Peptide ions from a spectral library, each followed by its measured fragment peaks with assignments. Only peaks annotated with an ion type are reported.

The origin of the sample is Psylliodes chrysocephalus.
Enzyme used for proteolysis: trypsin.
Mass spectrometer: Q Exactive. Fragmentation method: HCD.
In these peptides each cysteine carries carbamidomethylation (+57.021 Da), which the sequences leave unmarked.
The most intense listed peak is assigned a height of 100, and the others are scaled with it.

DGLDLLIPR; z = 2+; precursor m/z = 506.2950
70.066 12 immonium P
86.097 100 immonium L/I
88.040 2 a1
143.118 5 internal GL-CO
145.061 3 a2
171.112 5 internal GL
173.055 10 b2
175.118 7 y1
183.149 1 internal IP-CO
199.181 6 internal LL-CO
201.123 6 internal LD-CO
211.143 3 internal IP
227.174 3 internal LL
229.119 7 internal LD
255.146 6 y2-NH3
258.144 7 a3
268.128 2 b3-H2O
272.172 26 y2
286.138 11 b3
342.202 3 internal LDL
383.154 1 b4-H2O
385.255 18 y3
401.166 15 b4
486.257 1 a5
496.240 1 b5-H2O
498.340 30 y4
514.249 4 b5
611.422 18 y5
627.331 1 b6
726.451 35 y6
Match confidence: 0.99

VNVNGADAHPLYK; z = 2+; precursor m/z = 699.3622
110.072 4 immonium H
129.103 8 y1-H2O
130.086 6 y1-NH3
147.113 15 y1
183.150 1 internal PL-CO
186.123 18 a2
197.092 13 b2-NH3
211.144 2 internal PL
214.119 100 b2
271.139 2 internal VNG
310.176 11 y2
313.187 13 b3
328.160 2 internal NVN
374.206 1 internal PLY
423.258 2 y3
486.250 2 y9²⁺
520.313 36 y4
543.271 7 y10²⁺
584.294 2 y11-NH3²⁺
592.805 7 y11²⁺
641.306 4 y12-NH3²⁺
649.829 2 y12²⁺
657.369 4 y5
690.350 1 precursor-H2O²⁺
728.407 7 y6
843.439 9 y7
850.412 2 a9
878.407 4 b9
914.464 5 y8
971.495 21 y9
1068.506 6 y10-NH3
1085.538 30 y10
1184.602 9 y11
Match confidence: 0.99

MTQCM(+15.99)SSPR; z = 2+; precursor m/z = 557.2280
84.045 21 immonium Q-NH3
101.071 73 immonium Q
104.053 83 immonium M
205.101 80 a2
233.095 37 b2
272.172 33 y2
343.143 26 b3-H2O
432.177 27 y7-H2O²⁺
441.183 18 y7²⁺
446.235 76 y4
491.704 73 y8²⁺
548.221 20 precursor-H2O²⁺
593.272 15 y5
689.306 29 y6-CH4SO
753.297 100 y6
817.362 22 y7-CH4SO
881.360 73 y7
Match confidence: 0.99

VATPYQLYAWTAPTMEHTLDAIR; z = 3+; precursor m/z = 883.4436
233.128 22 internal PY-CO
242.150 7 internal QL
261.124 16 internal PY
272.160 18 b3
292.129 9 internal YQ
359.240 24 y3
389.182 60 internal PYQ
405.214 8 internal YQL
413.235 7 y7²⁺
474.268 11 y4
490.231 6 internal TPYQ
502.267 25 internal PYQL
587.356 8 y5
642.324 73 y11²⁺
665.331 12 internal PYQLY
677.843 28 y12²⁺
688.404 14 y6
719.361 6 y13-H2O²⁺
728.368 28 y13²⁺
736.368 14 internal PYQLYA
755.410 7 b7-H2O
793.060 20 y20³⁺
812.399 8 y14-H2O²⁺
821.406 43 y14²⁺
825.459 22 y7
826.740 13 y21³⁺
856.925 30 y15²⁺
938.458 35 y16²⁺
954.504 15 y8
989.515 6 b9-H2O
995.000 18 y17²⁺
1050.516 11 y18-NH3²⁺
1059.030 12 y18²⁺
1085.541 10 y9
1140.560 7 y19²⁺
1186.590 7 y10
1189.093 11 y20²⁺
1283.640 100 y11
1354.677 29 y12
1455.725 30 y13
1641.808 13 y14
1712.841 9 y15
Match confidence: 0.99